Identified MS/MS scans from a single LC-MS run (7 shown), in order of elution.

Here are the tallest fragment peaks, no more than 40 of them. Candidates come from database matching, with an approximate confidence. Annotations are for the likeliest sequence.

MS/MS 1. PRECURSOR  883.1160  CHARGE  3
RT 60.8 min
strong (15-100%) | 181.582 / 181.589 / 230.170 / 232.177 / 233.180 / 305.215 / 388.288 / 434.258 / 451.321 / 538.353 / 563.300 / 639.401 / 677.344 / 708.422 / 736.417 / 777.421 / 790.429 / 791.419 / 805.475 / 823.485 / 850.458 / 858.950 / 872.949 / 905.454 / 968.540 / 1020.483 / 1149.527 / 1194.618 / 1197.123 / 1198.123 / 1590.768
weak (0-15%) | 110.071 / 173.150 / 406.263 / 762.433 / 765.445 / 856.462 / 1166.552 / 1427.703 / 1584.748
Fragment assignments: 451.32 y1 +K[+304.2071] | 538.35 y2 +S | 639.40 y3 +T | 434.26 b1 +[+304.2071]-E | 563.30 b2 +E | 677.34 b3 +N | 790.43 b4 +I | 905.45 b5 +D | 1020.48 b6 +D | 1149.53 b7 +E | 791.42 b8^2 +K[+304.2071] | 872.95 b9^2 +Y | 708.42 y4-98 | 805.48 y5-98 | 968.54 y6-98 | 765.45 y8-98^2 | 406.26 a1 | 762.43 a4 | 850.46 precursor-98^3 | 305.22 cleaved tag
Sequence: [+304.2071]-EENIDDEK[+304.2071]YPS[+79.9663]TSK[+304.2071]
Match confidence: 98%
Alternative assignments: nothing close

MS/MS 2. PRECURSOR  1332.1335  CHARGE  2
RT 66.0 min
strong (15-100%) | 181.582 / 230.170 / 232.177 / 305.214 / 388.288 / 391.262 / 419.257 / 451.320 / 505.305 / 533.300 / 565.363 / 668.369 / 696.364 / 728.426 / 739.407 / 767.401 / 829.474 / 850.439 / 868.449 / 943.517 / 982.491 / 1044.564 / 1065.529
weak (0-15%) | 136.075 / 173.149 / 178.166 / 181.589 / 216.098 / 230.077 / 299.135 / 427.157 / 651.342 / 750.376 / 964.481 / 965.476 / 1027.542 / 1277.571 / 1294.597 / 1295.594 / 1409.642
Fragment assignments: 451.32 y1 +K[+304.2071] | 565.36 y2 +N | 728.43 y3 +Y | 829.47 y4 +T | 943.52 y5 +N | 1044.56 y6 +T | 419.26 b1 +[+304.2071]-N | 533.30 b2 +N | 696.36 b3 +Y | 767.40 b4 +A | 868.45 b5 +T | 982.49 b6 +N | 1027.54 y6-17 | 750.38 b4-17 | 850.44 b5-18 | 964.48 b6-18 | 1065.53 b7-98 | 1294.60 b9-98 | 391.26 a1 | 505.31 a2 | 668.37 a3 | 739.41 a4 | 216.10 TN internal | 230.08 ND internal | 136.08 Y immonium | 305.21 cleaved tag | 965.48 b6-18 13C | 1295.59 b9-98 13C
Sequence: [+304.2071]-NNYATNT[+79.9663]NDNITNTYNK[+304.2071]
Match confidence: 99%
Alternative assignments: nothing close

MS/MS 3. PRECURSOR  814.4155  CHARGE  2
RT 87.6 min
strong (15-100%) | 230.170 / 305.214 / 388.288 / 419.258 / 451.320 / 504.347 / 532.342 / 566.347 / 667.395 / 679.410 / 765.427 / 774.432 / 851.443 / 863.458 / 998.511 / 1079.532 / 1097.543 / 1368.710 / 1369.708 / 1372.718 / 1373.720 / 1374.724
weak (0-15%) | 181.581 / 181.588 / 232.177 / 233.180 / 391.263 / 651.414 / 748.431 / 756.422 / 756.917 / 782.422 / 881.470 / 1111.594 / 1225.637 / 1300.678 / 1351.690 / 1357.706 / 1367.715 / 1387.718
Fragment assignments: 451.32 y1 +K[+304.2071] | 566.35 y2 +D | 667.40 y3 +T | 782.42 y4 +D | 419.26 b1 +[+304.2071]-N | 532.34 b2 +I | 679.41 b3 +F | 851.44 y5-98 | 998.51 y6-98 | 1111.59 y7-98 | 748.43 b4-98 | 863.46 b5-98 | 1079.53 b7-98 | 391.26 a1 | 504.35 a2 | 651.41 a3 | 765.43 precursor-98^2 | 305.21 cleaved tag
Sequence: [+304.2071]-NIFS[+79.9663]DTDK[+304.2071]
Match confidence: 99%
Alternative assignments: nothing close

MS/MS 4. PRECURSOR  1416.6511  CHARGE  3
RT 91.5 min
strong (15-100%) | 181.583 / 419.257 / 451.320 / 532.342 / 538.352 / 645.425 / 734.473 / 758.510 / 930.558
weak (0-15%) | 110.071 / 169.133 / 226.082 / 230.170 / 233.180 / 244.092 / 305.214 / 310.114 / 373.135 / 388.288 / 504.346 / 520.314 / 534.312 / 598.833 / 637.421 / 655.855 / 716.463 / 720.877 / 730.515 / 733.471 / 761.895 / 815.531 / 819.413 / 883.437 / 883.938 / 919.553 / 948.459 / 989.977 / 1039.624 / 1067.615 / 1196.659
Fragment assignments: 451.32 y1 +K[+304.2071] | 538.35 y2 +S | 637.42 y3 +V | 734.47 y4 +P | 919.55 y6 +GQ | 419.26 b1 +[+304.2071]-N | 532.34 b2 +I | 645.43 b3 +L | 758.51 b4 +I | 815.53 b5 +G | 930.56 b6 +D | 1067.62 b7 +H | 534.31 b7^2 | 1196.66 b8 +E | 598.83 b8^2 | 655.86 b9^2 +N | 716.46 y4-18 | 761.90 b11-98^2 | 883.44 b13-98^2 | 504.35 a2 | 730.52 a4 | 1039.62 a7 | 226.08 EN-18 internal | 244.09 EN internal | 310.11 GDH internal | 373.14 ENE internal | 110.07 H immonium | 305.21 cleaved tag | 883.94 b13-98^2 13C
Sequence: [+304.2071]-NILIGDHENET[+79.9663]NEETYEDENELDNNGQPVSK[+304.2071]
Match confidence: 98%
Alternative assignments: nothing close

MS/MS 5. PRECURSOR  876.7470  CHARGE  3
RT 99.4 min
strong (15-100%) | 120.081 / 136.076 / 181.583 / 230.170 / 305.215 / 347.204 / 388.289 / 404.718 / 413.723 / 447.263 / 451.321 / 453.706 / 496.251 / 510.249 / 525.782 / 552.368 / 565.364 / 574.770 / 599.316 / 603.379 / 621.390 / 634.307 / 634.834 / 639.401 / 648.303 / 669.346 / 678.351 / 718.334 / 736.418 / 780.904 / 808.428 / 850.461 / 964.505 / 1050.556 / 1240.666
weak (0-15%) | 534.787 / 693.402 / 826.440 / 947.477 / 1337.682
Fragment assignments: 451.32 y1 +K[+304.2071] | 552.37 y2 +T | 453.71 b4^2 | 510.25 b5^2 +I | 574.77 b6^2 +E | 648.30 b7^2 +F | 621.39 y3-98 | 736.42 y4-98 | 850.46 y5-98 | 964.51 y6-98 | 693.40 b3-98 | 347.20 b3-98^2 | 808.43 b4-98 | 404.72 b4-98^2 | 1050.56 b6-98 | 525.78 b6-98^2 | 599.32 b7-98^2 | 634.83 b8-98^2 | 678.35 b9-98^2 | 718.33 b9-18^2 | 120.08 F immonium | 136.08 Y immonium | 305.22 cleaved tag
Sequence: [+304.2071]-RYS[+79.9663]DIEFASLNNDS[+79.9663]TK[+304.2071]
Match confidence: 98%
Alternative assignments: nothing close

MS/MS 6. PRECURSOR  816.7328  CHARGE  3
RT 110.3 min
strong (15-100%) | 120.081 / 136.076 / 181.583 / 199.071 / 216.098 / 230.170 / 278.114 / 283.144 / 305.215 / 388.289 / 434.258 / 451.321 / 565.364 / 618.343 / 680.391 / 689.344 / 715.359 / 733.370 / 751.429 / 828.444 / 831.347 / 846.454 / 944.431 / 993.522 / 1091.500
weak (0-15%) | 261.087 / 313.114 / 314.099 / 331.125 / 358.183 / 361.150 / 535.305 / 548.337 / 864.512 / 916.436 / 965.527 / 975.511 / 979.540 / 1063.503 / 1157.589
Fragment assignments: 451.32 y1 +K[+304.2071] | 565.36 y2 +N | 680.39 y3 +D | 751.43 y4 +A | 864.51 y5 +L | 979.54 y6 +D | 434.26 b1 +[+304.2071]-E | 535.31 b2 +T | 831.35 b4 +T[+79.9663]D | 944.43 b5 +L | 1091.50 b6 +F | 548.34 y2-17 | 618.34 b3-98 | 733.37 b4-98 | 846.45 b5-98 | 993.52 b6-98 | 916.44 a5 | 1063.50 a6 | 216.10 NT internal | 278.11 YN internal | 313.11 NTD-18 internal | 331.13 NTD internal | 120.08 F immonium | 136.08 Y immonium | 305.22 cleaved tag
Sequence: [+304.2071]-ETT[+79.9663]DLFYNTDLADNK[+304.2071]
Match confidence: 95%
Alternative assignments: nothing close

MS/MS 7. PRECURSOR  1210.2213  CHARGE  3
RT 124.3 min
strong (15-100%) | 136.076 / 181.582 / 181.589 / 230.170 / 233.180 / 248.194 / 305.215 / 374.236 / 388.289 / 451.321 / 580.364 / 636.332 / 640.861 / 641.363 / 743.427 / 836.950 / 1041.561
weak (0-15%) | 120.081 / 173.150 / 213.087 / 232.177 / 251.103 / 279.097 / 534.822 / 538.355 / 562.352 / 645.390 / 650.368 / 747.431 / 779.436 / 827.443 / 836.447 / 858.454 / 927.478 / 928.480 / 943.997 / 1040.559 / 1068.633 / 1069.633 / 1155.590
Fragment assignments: 451.32 y1 +K[+304.2071] | 580.36 y2 +E | 743.43 y3 +Y | 858.45 y4 +D | 562.35 y2-18 | 927.48 y5-98 | 1040.56 y6-98 | 1155.59 y7-98 | 636.33 b3-98 | 1068.63 b4-98 | 534.82 b4-98^2 | 640.86 b6-98^2 | 836.45 b9-98^2 | 645.39 DK[+304.2071]P internal | 120.08 F immonium | 136.08 Y immonium | 305.22 cleaved tag | 641.36 b6-98^2 13C | 836.95 b9-98^2 13C | 928.48 y5-98 13C | 1041.56 y6-98 13C | 1069.63 b4-98 13C
Sequence: [+304.2071]-S[+79.9663]FDK[+304.2071]PDIYDVDYNDDIS[+79.9663]DYEK[+304.2071]
Match confidence: 99%
Alternative assignments: nothing close

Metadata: Source organism: Plasmodium falciparum 3D7. The study examines how stimulation loop phosphorylation (T695) and cGMP binding regulate the Plasmodium falciparum cGMP-dependent protein kinase PKG during egress. Schizonts from a PKG-GFP control line and rapamycin-treated T695A and T695E mutant lines were synchronised with compound 2, released for 15 minutes, and profiled by TMTpro 18-plex phosphoproteomics. All conditions are mixed in each run. Sample details: strain: 3D7; material: schizonts; treatment: compound 2 for 2 h then washout for 15 min; extract: phosphopeptides (SMOAC TiO2 and Fe-NTA), high pH reversed-phase fraction; tmt mix: PKG-GFP control, pkg T695A and pkg T695E lines (rapamycin treated), 3 biological x 2 technical replicates; fraction: 4. Protease: trypsin. Recorded with HCD fragmentation (instrument: Orbitrap Eclipse).